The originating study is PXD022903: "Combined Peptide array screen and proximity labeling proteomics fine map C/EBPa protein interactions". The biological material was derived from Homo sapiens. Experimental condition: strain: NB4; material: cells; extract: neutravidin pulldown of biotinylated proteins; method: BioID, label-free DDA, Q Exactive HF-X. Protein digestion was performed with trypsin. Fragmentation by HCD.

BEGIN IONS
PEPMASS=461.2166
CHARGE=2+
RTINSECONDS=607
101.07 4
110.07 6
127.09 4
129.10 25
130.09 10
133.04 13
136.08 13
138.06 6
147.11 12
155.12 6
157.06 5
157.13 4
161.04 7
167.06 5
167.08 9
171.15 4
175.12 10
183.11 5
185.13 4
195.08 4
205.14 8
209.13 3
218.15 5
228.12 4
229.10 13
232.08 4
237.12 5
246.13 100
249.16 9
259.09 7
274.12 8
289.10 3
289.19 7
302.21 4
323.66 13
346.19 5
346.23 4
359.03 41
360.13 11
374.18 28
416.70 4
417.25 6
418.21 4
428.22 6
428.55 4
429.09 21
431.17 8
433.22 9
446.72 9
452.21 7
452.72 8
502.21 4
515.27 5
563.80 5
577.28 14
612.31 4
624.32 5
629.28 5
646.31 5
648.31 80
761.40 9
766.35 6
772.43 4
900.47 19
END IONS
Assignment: C(cam)IAC(cam)QAAK - 0.99
Chemical formula: C36H64N12O12S2
Calculated monoisotopic mass: 920.4208 Da
Precursor error: -2.3 ppm
Bond coverage: 7 of 7
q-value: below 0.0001
Residues whose order the peaks leave open: none
Peak annotations:
147.11,y1
218.15,y2
289.19,y3
417.25,y4
209.13,y4²⁺
577.28,y5
648.31,y6
761.40,y7
274.12,b2
129.10,y1-H2O
130.09,y1-NH3
133.04,a1
246.13,a2
452.21,parent-H2O²⁺
360.13,int AC(cam)Q
431.17,int AC(cam)QA
101.07,Q immonium